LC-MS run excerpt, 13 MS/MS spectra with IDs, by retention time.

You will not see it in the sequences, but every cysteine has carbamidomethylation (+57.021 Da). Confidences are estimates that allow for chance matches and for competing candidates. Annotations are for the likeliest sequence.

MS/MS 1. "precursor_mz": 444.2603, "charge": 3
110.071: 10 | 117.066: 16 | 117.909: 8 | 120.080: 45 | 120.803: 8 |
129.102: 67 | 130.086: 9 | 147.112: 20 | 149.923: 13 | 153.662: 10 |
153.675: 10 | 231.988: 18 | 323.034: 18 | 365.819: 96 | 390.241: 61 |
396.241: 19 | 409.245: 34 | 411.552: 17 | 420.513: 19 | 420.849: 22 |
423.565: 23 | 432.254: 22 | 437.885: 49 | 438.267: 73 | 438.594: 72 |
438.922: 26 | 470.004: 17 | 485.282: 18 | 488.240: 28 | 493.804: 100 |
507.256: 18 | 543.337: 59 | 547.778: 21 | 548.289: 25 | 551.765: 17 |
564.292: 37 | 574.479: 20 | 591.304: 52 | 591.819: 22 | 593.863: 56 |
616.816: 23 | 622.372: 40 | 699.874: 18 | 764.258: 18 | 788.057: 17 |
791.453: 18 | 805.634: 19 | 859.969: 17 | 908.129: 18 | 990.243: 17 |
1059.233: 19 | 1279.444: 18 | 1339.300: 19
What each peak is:
- 147.11: y1 +K
- 493.80: y9++
- 543.34: y10++ +V
- 593.86: y11++ +T
- 396.24: y11+++
- 622.37: y12++ +G
- 129.10: y1-H2O
- 130.09: y1-NH3
- 117.07: a2
Rank 1: SGTVSSQKKPALK
Match probability: 0.90
Monoisotopic mass: 1329.7616 Da
Bond coverage: 5 of 12
Measured neutral mass: 1329.759 Da

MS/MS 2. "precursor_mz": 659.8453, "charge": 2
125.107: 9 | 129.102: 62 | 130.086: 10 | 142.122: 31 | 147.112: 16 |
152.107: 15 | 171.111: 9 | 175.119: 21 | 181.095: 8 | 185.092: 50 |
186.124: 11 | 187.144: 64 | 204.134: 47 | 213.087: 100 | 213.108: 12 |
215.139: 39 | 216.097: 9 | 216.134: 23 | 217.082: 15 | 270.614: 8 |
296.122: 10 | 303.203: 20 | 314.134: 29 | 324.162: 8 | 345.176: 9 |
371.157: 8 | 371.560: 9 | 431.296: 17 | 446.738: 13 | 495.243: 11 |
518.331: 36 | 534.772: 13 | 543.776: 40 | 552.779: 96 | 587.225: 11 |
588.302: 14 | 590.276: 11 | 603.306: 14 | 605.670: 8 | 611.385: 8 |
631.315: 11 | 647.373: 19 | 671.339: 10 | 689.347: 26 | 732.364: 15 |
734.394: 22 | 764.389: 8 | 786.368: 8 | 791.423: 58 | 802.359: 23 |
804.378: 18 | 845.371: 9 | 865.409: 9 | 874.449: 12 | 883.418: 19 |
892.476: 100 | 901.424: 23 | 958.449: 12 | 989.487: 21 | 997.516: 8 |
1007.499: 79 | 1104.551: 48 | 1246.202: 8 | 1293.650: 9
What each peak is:
- 147.11: y1 +K
- 204.13: y2 +G
- 303.20: y3 +V
- 431.30: y4 +K
- 518.33: y5 +S
- 647.37: y6 +E
- 734.39: y7 +S
- 791.42: y8 +G
- 892.48: y9 +T
- 446.74: y9++
- 1007.50: y10 +D
- 1104.55: y11 +P
- 552.78: y11++
- 603.31: y12++ +T
- 215.14: b2 +LT
- 129.10: y1-H2O
- 130.09: y1-NH3
- 186.12: y2-H2O
- 874.45: y9-H2O
- 989.49: y10-H2O
- 495.24: y10-H2O++
- 543.78: y11-H2O++
- 187.14: a2
- 185.09: int(PD-CO)
- 213.09: int(PD)
- 216.13: int(SK)
- 217.08: int(DT)
- 296.12: int(TPD-H2O)
- 314.13: int(TPD)
- 345.18: int(ESK)
- 371.16: int(PDTG)
Rank 1: LTPDTGSESKVGK
Match probability: 0.99
Monoisotopic mass: 1317.6776 Da
Bond coverage: 12 of 12
Measured neutral mass: 1317.676 Da

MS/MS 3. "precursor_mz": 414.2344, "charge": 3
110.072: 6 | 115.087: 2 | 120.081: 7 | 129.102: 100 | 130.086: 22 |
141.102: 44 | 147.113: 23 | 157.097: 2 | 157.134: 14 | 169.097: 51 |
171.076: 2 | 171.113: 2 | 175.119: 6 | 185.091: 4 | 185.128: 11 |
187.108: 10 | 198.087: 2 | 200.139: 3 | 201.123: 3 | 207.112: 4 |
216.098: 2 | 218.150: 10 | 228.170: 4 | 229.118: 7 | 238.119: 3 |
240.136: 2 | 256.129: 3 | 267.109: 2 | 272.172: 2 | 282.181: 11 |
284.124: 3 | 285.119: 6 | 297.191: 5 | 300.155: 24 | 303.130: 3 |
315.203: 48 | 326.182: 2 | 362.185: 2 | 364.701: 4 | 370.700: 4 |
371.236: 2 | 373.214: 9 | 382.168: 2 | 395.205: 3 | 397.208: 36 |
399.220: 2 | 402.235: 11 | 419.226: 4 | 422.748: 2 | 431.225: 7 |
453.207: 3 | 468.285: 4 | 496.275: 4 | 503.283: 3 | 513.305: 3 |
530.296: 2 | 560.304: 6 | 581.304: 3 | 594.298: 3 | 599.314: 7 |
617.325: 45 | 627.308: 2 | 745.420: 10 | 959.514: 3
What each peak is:
- 147.11: y1 +K
- 218.15: y2 +A
- 315.20: y3 +P
- 402.24: y4 +S
- 503.28: y5 +T
- 560.30: y6 +G
- 617.33: y7 +G
- 745.42: y8 +K
- 373.21: y8++
- 422.75: y9++ +V
- 959.51: y10 +D
- 169.10: b2 +PA
- 282.18: b3 +L
- 397.21: b4 +D
- 496.28: b5 +V
- 129.10: y1-H2O
- 130.09: y1-NH3
- 200.14: y2-H2O
- 201.12: y2-NH3
- 297.19: y3-H2O
- 599.31: y7-H2O
- 364.70: y8-NH3++
- 141.10: a2
- 468.29: a5
- 157.10: int(SP-CO)
- 157.13: int(AL-CO)
- 185.09: int(SP)
- 185.13: int(AL)
- 198.09: int(GGT-H2O)
- 216.10: int(GGT)
- 228.17: int(VK)
- 229.12: int(LD)
- 238.12: int(SPA-H2O)
- 256.13: int(SPA)
- 300.16: int(ALD)
- 303.13: int(GGTS)
Rank 1: PALDVKGGTSPAK
Match probability: 0.99
Monoisotopic mass: 1239.6823 Da
Bond coverage: 11 of 12
Measured neutral mass: 1239.681 Da

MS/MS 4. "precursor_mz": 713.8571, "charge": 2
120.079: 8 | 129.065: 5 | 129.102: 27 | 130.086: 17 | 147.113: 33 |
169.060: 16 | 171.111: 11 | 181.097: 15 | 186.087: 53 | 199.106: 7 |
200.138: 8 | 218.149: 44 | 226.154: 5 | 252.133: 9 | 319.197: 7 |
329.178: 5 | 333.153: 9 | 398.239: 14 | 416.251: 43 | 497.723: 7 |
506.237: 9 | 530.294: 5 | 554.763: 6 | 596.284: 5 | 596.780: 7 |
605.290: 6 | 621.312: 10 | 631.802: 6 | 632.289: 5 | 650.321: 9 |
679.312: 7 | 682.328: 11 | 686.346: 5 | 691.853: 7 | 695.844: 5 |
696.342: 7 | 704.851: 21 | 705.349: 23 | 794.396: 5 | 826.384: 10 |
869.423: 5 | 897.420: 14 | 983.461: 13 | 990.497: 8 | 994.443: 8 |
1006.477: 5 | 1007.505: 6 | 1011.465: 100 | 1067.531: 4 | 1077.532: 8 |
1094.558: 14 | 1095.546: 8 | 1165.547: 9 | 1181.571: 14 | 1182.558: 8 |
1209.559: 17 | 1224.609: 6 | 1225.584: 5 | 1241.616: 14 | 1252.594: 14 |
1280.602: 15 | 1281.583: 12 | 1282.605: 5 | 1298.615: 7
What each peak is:
- 147.11: y1 +K
- 218.15: y2 +A
- 319.20: y3 +T
- 416.25: y4 +P
- 530.29: y5 +N
- 794.40: y7 +TY
- 1094.56: y10 +SGR
- 1241.62: y11 +F
- 621.31: y11++
- 186.09: b2 +GQ
- 333.15: b3 +F
- 897.42: b8
- 1011.47: b9 +N
- 506.24: b9++
- 554.76: b10++ +P
- 1209.56: b11 +T
- 605.29: b11++
- 1280.60: b12 +A
- 129.10: y1-H2O
- 130.09: y1-NH3
- 200.14: y2-H2O
- 398.24: y4-H2O
- 990.50: y9-NH3
- 1077.53: y10-NH3
- 1224.61: y11-NH3
- 169.06: b2-NH3
- 994.44: b9-NH3
- 497.72: b9-NH3++
- 596.28: b11-H2O++
- 596.78: b11-NH3++
- 631.80: b12-H2O++
- 632.29: b12-NH3++
- 869.42: a8
- 1181.57: a11
- 704.85: precursor-H2O++
- 705.35: precursor-NH3++
- 171.11: int(PT-CO)
- 181.10: int(PT-H2O)
- 199.11: int(PT)
- 120.08: Imm-F
Rank 1: GQFSGRTYNPTAK
Match probability: 0.99
Monoisotopic mass: 1425.7001 Da
Bond coverage: 8 of 12
Measured neutral mass: 1425.700 Da

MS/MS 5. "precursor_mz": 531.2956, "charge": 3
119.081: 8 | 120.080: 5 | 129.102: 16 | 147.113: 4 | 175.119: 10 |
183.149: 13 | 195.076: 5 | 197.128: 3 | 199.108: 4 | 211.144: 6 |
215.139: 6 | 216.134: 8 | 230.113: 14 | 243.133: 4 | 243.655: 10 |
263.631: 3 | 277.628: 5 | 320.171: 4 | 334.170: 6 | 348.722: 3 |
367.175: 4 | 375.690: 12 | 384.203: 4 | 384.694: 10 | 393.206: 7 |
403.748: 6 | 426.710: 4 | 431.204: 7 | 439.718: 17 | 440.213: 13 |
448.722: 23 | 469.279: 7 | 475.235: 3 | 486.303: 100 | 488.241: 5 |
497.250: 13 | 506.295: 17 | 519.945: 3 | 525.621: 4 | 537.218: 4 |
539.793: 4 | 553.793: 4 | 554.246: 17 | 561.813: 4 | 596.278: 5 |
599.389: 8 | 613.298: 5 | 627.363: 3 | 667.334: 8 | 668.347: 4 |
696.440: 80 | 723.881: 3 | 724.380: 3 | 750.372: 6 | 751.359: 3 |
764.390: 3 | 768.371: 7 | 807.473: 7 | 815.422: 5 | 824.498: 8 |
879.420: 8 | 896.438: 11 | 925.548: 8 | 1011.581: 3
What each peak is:
- 175.12: y1 +R
- 486.30: y4 +PLT
- 243.66: y4++
- 599.39: y5 +L
- 696.44: y6 +P
- 348.72: y6++
- 824.50: y7 +Q
- 925.55: y8 +T
- 554.25: b4
- 277.63: b4++
- 667.33: b5 +L
- 334.17: b5++
- 384.69: b6++ +T
- 896.44: b7 +Q
- 448.72: b7++
- 497.25: b8++ +P
- 553.79: b9++ +L
- 469.28: y4-NH3
- 807.47: y7-NH3
- 403.75: y7-H2O++
- 723.88: y12-NH3++
- 120.08: b2-H2O++
- 537.22: b4-NH3
- 750.37: b6-H2O
- 751.36: b6-NH3
- 375.69: b6-H2O++
- 879.42: b7-NH3
- 439.72: b7-H2O++
- 440.21: b7-NH3++
- 488.24: b8-H2O++
- 525.62: precursor-NH3+++
- 183.15: int(PL-CO)
- 197.13: int(LT-H2O)
- 211.14: int(PL)
- 215.14: int(LT)
- 230.11: int(TQ)
- 724.38: y12-NH3++ M+1
Rank 1: KQCHLTQPLPLTR
Match probability: 0.99
Monoisotopic mass: 1590.8664 Da
Bond coverage: 7 of 12
Measured neutral mass: 1590.865 Da

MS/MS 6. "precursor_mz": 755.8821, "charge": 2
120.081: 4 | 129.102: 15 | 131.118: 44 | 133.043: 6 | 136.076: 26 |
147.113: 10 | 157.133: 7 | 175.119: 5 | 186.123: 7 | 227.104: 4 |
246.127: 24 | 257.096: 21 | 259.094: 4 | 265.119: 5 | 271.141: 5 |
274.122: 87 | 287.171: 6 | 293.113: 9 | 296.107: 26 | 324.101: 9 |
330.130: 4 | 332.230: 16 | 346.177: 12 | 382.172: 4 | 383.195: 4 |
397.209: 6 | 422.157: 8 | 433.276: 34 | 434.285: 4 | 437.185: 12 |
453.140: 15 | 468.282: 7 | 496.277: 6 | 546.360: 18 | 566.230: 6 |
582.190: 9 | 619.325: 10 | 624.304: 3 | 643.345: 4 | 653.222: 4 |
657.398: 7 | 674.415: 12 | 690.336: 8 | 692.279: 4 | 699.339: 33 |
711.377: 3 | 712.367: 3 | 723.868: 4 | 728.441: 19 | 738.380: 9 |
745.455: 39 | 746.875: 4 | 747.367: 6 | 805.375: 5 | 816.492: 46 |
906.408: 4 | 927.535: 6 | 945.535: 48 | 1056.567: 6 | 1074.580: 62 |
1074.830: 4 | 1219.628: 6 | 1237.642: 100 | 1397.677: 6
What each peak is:
- 147.11: y1 +K
- 332.23: y3 +GK
- 433.28: y4 +T
- 546.36: y5 +I
- 674.42: y6 +Q
- 745.46: y7 +A
- 816.49: y8 +A
- 945.54: y9 +E
- 1074.58: y10 +E
- 1237.64: y11 +Y
- 619.33: y11++
- 1397.68: y12 +C
- 699.34: y12++
- 274.12: b2 +LC
- 437.19: b3 +Y
- 566.23: b4 +E
- 129.10: y1-H2O
- 657.40: y6-NH3
- 1056.57: y10-H2O
- 1219.63: y11-H2O
- 690.34: y12-H2O++
- 246.13: a2
- 746.88: precursor-H2O++
- 747.37: precursor-NH3++
- 186.12: int(GK)
- 259.09: int(EE)
- 265.12: int(YE-CO)
- 271.14: int(AAQ)
- 287.17: int(TGK)
- 293.11: int(YE)
- 296.11: int(CY-CO)
- 324.10: int(CY)
- 330.13: int(EEA)
- 422.16: int(YEE)
- 453.14: int(CYE)
- 582.19: int(CYEE)
- 133.04: Imm-C(cam)
- 136.08: Imm-Y
Rank 1: LCYEEAAQITGKK
Match probability: 0.99
Monoisotopic mass: 1509.7497 Da
Bond coverage: 11 of 12
Measured neutral mass: 1509.750 Da

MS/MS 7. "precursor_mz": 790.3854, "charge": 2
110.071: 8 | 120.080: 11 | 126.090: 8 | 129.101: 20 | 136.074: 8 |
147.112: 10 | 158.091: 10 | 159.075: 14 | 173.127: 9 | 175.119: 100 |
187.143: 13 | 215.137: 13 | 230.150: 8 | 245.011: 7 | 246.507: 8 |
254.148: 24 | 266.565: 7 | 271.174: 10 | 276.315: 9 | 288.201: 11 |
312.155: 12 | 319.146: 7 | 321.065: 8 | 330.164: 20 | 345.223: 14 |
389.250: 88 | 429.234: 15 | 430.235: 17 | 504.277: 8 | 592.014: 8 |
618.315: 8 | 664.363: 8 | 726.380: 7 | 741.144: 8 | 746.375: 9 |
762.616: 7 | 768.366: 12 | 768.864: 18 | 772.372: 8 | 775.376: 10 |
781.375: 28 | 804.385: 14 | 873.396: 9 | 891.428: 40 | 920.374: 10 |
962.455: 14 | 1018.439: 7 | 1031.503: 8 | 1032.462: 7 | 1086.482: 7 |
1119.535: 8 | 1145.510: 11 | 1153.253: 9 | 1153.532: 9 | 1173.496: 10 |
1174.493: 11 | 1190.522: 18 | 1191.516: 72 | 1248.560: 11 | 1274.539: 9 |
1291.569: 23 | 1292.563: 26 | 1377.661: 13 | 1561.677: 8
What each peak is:
- 175.12: y1 +R
- 288.20: y2 +I
- 389.25: y3 +T
- 504.28: y4 +D
- 618.32: y5 +N
- 804.39: y6 +W
- 891.43: y7 +S
- 159.08: b2 +AS
- 962.46: b8
- 1191.52: b10 +ND
- 1292.56: b11 +T
- 158.09: y1-NH3
- 271.17: y2-NH3
- 1190.52: y9-NH3
- 1291.57: y10-NH3
- 254.15: b3-H2O
- 1173.50: b10-H2O
- 1174.49: b10-NH3
- 1274.54: b11-H2O
- 781.38: precursor-H2O++
- 187.14: int(LT-CO)
- 215.14: int(LT)
- 312.16: int(DTI-H2O)
- 330.16: int(DTI)
Rank 1: ASLTCRSWNDTIR
Match probability: 0.99
Monoisotopic mass: 1578.7573 Da
Bond coverage: 8 of 12
Measured neutral mass: 1578.756 Da

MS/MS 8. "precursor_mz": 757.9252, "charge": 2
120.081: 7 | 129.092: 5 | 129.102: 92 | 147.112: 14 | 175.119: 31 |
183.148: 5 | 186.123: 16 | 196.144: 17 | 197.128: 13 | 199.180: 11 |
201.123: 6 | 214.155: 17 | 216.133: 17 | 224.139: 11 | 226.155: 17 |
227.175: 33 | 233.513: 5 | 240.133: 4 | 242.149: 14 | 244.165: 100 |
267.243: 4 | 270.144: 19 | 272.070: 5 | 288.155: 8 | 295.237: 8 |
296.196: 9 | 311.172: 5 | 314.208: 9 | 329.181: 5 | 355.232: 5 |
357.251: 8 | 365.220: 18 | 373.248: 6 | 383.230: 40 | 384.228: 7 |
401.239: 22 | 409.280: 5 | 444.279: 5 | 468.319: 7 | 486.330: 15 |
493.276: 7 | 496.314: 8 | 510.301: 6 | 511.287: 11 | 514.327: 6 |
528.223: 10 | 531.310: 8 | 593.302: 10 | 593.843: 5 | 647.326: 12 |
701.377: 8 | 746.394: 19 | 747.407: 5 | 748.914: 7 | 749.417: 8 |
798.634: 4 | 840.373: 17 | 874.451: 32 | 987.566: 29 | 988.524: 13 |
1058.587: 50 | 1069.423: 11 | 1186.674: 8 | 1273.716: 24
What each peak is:
- 175.12: y1 +R
- 647.33: y5
- 746.39: y6 +V
- 874.45: y7 +Q
- 1058.59: y9 +AL
- 1186.67: y10 +K
- 593.84: y10++
- 1273.72: y11 +S
- 242.15: b2 +QL
- 329.18: b3 +S
- 224.14: b2-H2O
- 311.17: b3-H2O
- 510.30: b5-H2O
- 511.29: b5-NH3
- 214.16: a2
- 748.91: precursor-H2O++
- 749.42: precursor-NH3++
Rank 1: QLSKALQVNCVVR
Match probability: 0.99
Monoisotopic mass: 1513.8399 Da
Bond coverage: 7 of 12
Measured neutral mass: 1513.836 Da

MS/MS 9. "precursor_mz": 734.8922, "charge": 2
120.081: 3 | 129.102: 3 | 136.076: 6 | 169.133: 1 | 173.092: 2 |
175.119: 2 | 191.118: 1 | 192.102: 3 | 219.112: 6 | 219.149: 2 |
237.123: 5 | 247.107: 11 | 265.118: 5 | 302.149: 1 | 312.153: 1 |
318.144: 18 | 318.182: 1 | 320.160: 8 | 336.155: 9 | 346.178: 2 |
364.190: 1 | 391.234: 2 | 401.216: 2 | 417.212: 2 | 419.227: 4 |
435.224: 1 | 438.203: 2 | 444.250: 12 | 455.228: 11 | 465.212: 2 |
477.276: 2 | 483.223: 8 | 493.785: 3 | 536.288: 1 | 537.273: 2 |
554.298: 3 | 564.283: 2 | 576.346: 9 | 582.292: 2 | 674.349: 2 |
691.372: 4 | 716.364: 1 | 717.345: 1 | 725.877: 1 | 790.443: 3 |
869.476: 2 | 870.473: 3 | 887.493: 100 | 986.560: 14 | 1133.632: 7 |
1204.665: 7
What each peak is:
- 175.12: y1 +R
- 477.28: y4 +SKS
- 576.35: y5 +V
- 691.37: y6 +D
- 790.44: y7 +V
- 887.49: y8 +P
- 444.25: y8++
- 986.56: y9 +V
- 493.79: y9++
- 1133.63: y10 +F
- 1204.67: y11 +A
- 265.12: b2 +YT
- 336.16: b3 +A
- 483.22: b4 +F
- 582.29: b5 +V
- 674.35: y6-NH3
- 869.48: y8-H2O
- 870.47: y8-NH3
- 247.11: b2-H2O
- 318.14: b3-H2O
- 465.21: b4-H2O
- 564.28: b5-H2O
- 237.12: a2
- 455.23: a4
- 554.30: a5
- 173.09: int(TA)
- 191.12: int(AF-CO)
- 219.11: int(AF)
- 302.15: int(TAF-H2O)
- 312.15: int(PVD)
- 318.18: int(AFV)
- 320.16: int(TAF)
- 419.23: int(TAFV)
- 120.08: Imm-F
- 136.08: Imm-Y
Rank 1: YTAFVPVDVSKSR
Match probability: 0.99
Monoisotopic mass: 1467.7722 Da
Bond coverage: 9 of 12
Measured neutral mass: 1467.770 Da

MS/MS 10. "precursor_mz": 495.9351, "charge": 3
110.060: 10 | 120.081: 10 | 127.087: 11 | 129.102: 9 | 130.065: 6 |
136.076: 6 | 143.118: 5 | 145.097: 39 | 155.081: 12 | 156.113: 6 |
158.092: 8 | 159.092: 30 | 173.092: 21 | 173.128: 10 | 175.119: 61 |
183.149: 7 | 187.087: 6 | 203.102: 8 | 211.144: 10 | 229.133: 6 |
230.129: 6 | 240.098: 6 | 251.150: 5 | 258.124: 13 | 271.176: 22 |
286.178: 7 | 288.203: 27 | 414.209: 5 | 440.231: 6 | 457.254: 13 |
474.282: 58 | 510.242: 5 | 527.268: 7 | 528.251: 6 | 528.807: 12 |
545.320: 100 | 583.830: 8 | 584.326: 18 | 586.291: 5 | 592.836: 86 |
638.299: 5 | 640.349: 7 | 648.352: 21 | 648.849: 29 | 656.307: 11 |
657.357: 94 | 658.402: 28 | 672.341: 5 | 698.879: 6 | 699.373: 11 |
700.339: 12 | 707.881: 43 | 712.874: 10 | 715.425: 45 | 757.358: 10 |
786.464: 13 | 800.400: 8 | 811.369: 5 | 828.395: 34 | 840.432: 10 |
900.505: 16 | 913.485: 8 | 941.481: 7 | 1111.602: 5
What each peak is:
- 175.12: y1 +R
- 288.20: y2 +L
- 474.28: y3 +W
- 545.32: y4 +A
- 658.40: y5 +L
- 715.43: y6 +G
- 786.46: y7 +A
- 900.51: y8 +N
- 528.81: y9++ +R
- 592.84: y10++ +Q
- 657.36: y11++ +E
- 707.88: y12++ +T
- 173.09: b2 +AT
- 586.29: b5 +EQR
- 700.34: b6 +N
- 828.40: b8 +AG
- 941.48: b9 +L
- 158.09: y1-NH3
- 271.18: y2-NH3
- 457.25: y3-NH3
- 229.13: y3-NH3++
- 584.33: y10-NH3++
- 648.35: y11-H2O++
- 648.85: y11-NH3++
- 698.88: y12-H2O++
- 699.37: y12-NH3++
- 155.08: b2-H2O
- 811.37: b8-NH3
- 145.10: a2
- 672.34: a6
- 800.40: a8
- 913.49: a9
- 230.13: int(AW-CO)
- 258.12: int(AW)
- 414.21: int(EQR)
- 528.25: int(EQRN)
- 159.09: Imm-W
Rank 1: ATEQRNAGLAWLR
Match probability: 0.99
Monoisotopic mass: 1484.7848 Da
Bond coverage: 12 of 12
Measured neutral mass: 1484.783 Da

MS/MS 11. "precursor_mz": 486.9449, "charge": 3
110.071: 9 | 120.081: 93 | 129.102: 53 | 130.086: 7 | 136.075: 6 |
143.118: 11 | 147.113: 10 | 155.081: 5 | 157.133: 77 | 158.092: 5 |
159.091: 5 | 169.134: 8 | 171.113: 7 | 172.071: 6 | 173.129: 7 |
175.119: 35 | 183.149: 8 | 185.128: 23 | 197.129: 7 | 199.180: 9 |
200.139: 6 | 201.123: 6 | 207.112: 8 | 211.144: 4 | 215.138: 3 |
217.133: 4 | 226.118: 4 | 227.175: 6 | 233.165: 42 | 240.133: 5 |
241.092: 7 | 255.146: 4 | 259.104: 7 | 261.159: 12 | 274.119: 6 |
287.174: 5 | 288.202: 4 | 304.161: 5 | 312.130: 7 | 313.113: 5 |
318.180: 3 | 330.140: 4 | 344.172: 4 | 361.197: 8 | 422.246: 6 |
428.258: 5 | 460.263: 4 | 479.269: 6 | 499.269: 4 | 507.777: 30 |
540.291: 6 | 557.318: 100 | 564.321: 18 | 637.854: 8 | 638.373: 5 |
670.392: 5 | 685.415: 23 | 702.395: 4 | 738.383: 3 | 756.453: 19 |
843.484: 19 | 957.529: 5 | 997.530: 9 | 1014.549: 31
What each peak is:
- 175.12: y1 +R
- 361.20: y2 +W
- 460.26: y3 +V
- 557.32: y4 +P
- 685.42: y5 +K
- 756.45: y6 +A
- 843.48: y7 +S
- 422.25: y7++
- 957.53: y8 +N
- 479.27: y8++
- 1014.55: y9 +G
- 507.78: y9++
- 564.32: y10++ +L
- 637.85: y11++ +F
- 185.13: b2 +AL
- 158.09: y1-NH3
- 344.17: y2-NH3
- 540.29: y4-NH3
- 997.53: y9-NH3
- 499.27: y9-NH3++
- 157.13: a2
- 143.12: int(LG-CO)
- 169.13: int(PV-CO)
- 171.11: int(LG)
- 172.07: int(GN)
- 197.13: int(PV)
- 200.14: int(AK)
- 233.17: int(LF-CO)
- 241.09: int(GNS-H2O)
- 259.10: int(GNS)
- 261.16: int(LF)
- 287.17: int(SAK)
- 318.18: int(FLG)
- 330.14: int(GNSA)
- 120.08: Imm-F
- 159.09: Imm-W
Rank 1: ALFLGNSAKPVWR
Match probability: 0.99
Monoisotopic mass: 1457.8143 Da
Bond coverage: 11 of 12
Measured neutral mass: 1457.813 Da

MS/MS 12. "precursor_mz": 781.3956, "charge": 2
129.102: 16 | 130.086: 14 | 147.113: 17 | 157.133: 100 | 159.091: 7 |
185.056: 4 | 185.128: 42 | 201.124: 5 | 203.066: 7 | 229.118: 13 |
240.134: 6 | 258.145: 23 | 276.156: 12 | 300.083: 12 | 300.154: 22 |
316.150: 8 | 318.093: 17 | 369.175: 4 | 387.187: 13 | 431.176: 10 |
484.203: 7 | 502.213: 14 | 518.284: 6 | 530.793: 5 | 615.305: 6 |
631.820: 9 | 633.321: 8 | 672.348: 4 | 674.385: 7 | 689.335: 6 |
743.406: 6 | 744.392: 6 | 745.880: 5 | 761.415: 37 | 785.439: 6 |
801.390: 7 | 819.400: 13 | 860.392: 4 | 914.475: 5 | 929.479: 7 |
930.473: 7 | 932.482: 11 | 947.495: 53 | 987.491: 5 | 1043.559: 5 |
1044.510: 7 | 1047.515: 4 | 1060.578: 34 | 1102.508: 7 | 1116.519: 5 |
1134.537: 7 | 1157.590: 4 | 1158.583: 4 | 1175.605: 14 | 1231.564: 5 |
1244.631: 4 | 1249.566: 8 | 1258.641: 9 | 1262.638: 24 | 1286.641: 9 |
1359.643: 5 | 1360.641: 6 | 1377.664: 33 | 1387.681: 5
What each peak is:
- 147.11: y1 +K
- 276.16: y2 +E
- 518.28: y4 +LE
- 674.39: y5 +R
- 761.42: y6 +S
- 947.50: y7 +W
- 1060.58: y8 +L
- 530.79: y8++
- 1175.61: y9 +D
- 1262.64: y10 +S
- 631.82: y10++
- 1377.66: y11 +D
- 689.34: y11++
- 745.88: y12++ +L
- 185.13: b2 +AL
- 300.15: b3 +D
- 387.19: b4 +S
- 502.21: b5 +D
- 1044.51: b9
- 1157.59: b10 +L
- 1286.64: b11 +E
- 129.10: y1-H2O
- 130.09: y1-NH3
- 258.15: y2-H2O
- 743.41: y6-H2O
- 744.39: y6-NH3
- 929.48: y7-H2O
- 930.47: y7-NH3
- 1043.56: y8-NH3
- 1158.58: y9-NH3
- 1244.63: y10-H2O
- 1359.64: y11-H2O
- 1360.64: y11-NH3
- 369.18: b4-H2O
- 484.20: b5-H2O
- 157.13: a2
- 1258.64: a11
- 185.06: int(DS-H2O)
- 201.12: int(LD-CO)
- 203.07: int(DS)
- 229.12: int(LD)
- 300.08: int(DSD-H2O)
- 316.15: int(LDS)
- 318.09: int(DSD)
- 431.18: int(LDSD)
- 159.09: Imm-W
Rank 1: ALDSDLWSRLEEK
Match probability: 0.99
Monoisotopic mass: 1560.7784 Da
Bond coverage: 12 of 12
Measured neutral mass: 1560.777 Da

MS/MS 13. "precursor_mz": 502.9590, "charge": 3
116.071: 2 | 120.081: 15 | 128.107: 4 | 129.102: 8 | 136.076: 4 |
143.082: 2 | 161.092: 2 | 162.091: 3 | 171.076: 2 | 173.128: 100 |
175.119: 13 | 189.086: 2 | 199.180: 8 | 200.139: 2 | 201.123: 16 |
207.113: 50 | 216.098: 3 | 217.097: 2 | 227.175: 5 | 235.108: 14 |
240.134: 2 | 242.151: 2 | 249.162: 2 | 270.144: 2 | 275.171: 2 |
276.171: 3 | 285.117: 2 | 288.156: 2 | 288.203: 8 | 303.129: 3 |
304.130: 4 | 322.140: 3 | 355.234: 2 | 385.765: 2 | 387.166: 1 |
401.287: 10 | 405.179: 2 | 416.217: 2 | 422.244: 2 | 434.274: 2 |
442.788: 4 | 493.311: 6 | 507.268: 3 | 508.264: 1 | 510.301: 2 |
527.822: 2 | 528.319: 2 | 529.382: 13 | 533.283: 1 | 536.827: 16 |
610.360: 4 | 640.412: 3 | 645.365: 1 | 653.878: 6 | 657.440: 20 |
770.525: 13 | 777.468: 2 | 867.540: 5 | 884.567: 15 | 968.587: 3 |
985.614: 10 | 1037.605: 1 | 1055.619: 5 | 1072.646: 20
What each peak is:
- 175.12: y1 +R
- 288.20: y2 +L
- 401.29: y3 +I
- 529.38: y4 +K
- 657.44: y5 +Q
- 770.53: y6 +L
- 385.77: y6++
- 884.57: y7 +N
- 442.79: y7++
- 985.61: y8 +T
- 493.31: y8++
- 1072.65: y9 +S
- 536.83: y9++
- 610.36: y10++ +F
- 653.88: y11++ +S
- 201.12: b2 +SL
- 288.16: b3 +S
- 640.41: y5-NH3
- 867.54: y7-NH3
- 434.27: y7-NH3++
- 968.59: y8-NH3
- 1055.62: y9-NH3
- 527.82: y9-H2O++
- 528.32: y9-NH3++
- 645.37: y11-NH3++
- 270.14: b3-H2O
- 173.13: a2
- 161.09: int(ST-CO)
- 171.08: int(ST-H2O)
- 189.09: int(ST)
- 199.18: int(IL-CO)
- 207.11: int(SF-CO)
- 216.10: int(TN)
- 217.10: int(SF-H2O)
- 227.18: int(IL)
- 235.11: int(SF)
- 242.15: int(LQ)
- 285.12: int(STN-H2O)
- 303.13: int(STN)
- 304.13: int(SFS-H2O)
- 322.14: int(SFS)
- 416.22: int(STNL)
- 120.08: Imm-F
Rank 1: SLSFSTNLQKILR
Match probability: 0.99
Monoisotopic mass: 1505.8566 Da
Bond coverage: 11 of 12
Measured neutral mass: 1505.855 Da

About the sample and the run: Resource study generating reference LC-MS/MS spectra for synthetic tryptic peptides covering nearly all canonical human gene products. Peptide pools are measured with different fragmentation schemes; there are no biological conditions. The technique used to fragment the peptides was HCD. Sample: chemically synthesised peptides.